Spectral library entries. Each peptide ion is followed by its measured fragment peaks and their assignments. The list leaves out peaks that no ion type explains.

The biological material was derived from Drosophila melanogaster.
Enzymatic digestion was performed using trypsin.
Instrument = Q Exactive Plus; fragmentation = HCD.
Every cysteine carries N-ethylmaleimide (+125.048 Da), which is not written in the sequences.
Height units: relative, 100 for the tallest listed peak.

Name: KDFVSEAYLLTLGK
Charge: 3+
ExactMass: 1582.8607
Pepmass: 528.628
mz_values: [120.081, 129.103, 130.086, 136.076, 147.113, 199.072, 199.181, 201.123, 204.134, 215.139, 217.082, 227.176, 244.129, 249.160, 277.155, 317.218, 328.224, 418.266, 490.266, 513.341, 531.351, 559.291, 644.434, 706.341, 759.371, 777.378, 807.497, 878.536, 940.441, 1053.529]
intensity_values: [41, 30, 20, 100, 24, 7, 15, 13, 35, 6, 7, 10, 5, 11, 7, 21, 6, 36, 13, 7, 51, 6, 42, 20, 6, 38, 18, 6, 21, 6]
ann: ["imm(F)", "y1-H2O", "y1-NH3", "imm(Y)", "y1", "SE-H2O internal", "LL-CO internal", "y4-NH3++", "y2", "LT internal", "SE internal", "LL internal", "b2", "YL-CO internal", "YL internal", "y3", "LLT internal", "y4", "b4", "y5-H2O", "y5", "b5-H2O", "y6", "b6", "b7-H2O", "b7", "y7", "y8", "b8", "b9"]
ID confidence: 0.99

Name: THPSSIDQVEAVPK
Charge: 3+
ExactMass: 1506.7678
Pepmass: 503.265
mz_values: [110.072, 129.102, 130.087, 147.113, 226.155, 239.114, 244.166, 343.234, 369.675, 376.719, 414.272, 433.705, 492.221, 500.235, 510.231, 525.306, 543.314, 595.322, 605.305, 623.315, 628.294, 642.382, 738.342, 753.416, 866.400, 885.467]
intensity_values: [21, 54, 8, 19, 10, 30, 100, 6, 13, 9, 14, 9, 15, 10, 19, 8, 36, 6, 11, 11, 6, 21, 12, 8, 26, 6]
ann: ["imm(H)", "y1-H2O", "y1-NH3", "y1", "y2-H2O", "b2", "y2", "y3", "b7++", "y7-H2O++", "y4", "b8++", "b5-H2O", "PSSID internal", "b5", "y5-H2O", "y5", "a6", "b6-H2O", "b6", "PSSIDQ internal", "y6", "b7", "y7-NH3", "b8", "y8"]
ID confidence: 0.99

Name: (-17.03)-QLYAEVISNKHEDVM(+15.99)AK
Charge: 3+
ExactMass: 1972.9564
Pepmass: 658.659
mz_values: [136.076, 147.113, 173.092, 185.165, 197.129, 201.087, 201.124, 207.113, 213.160, 218.150, 225.124, 229.118, 235.108, 300.156, 360.192, 364.150, 365.185, 388.187, 431.229, 447.232, 459.224, 464.254, 487.242, 529.601, 529.935, 544.262, 555.781, 579.278, 583.955, 587.780, 612.322, 644.322, 661.858, 687.333, 693.856, 708.324, 726.378, 749.373, 758.377, 761.897, 762.397, 781.385, 793.896, 845.383, 875.426, 1174.552]
intensity_values: [100, 5, 4, 6, 11, 20, 9, 9, 4, 5, 4, 5, 9, 5, 12, 11, 4, 49, 3, 6, 26, 10, 3, 7, 10, 5, 7, 6, 9, 29, 11, 53, 14, 4, 51, 8, 12, 11, 49, 8, 9, 5, 39, 15, 9, 7]
ann: ["imm(Y)", "y1", "AE-CO internal", "VI-CO internal", "a2", "AE internal", "y2-NH3", "b2-H2O", "VI internal", "y2", "b2", "EV internal", "YA internal", "AEV internal", "a3", "YAE internal", "y3", "b3", "a4", "y4-NH3", "b4", "y4", "y8++", "y14+++", "y14+++ isotope", "y9++", "y10-CH4SO++", "y5", "y15+++", "y10++", "y11-CH4SO++", "y11++", "y12-CH4SO++", "b6", "y12++", "y6", "y13-CH4SO++", "y13-H2O++", "y13++", "y14-CH4SO++", "y14-CH4SO++ isotope", "y7-CH4SO", "y14++", "y7", "y15++", "y10"]
ID confidence: 0.99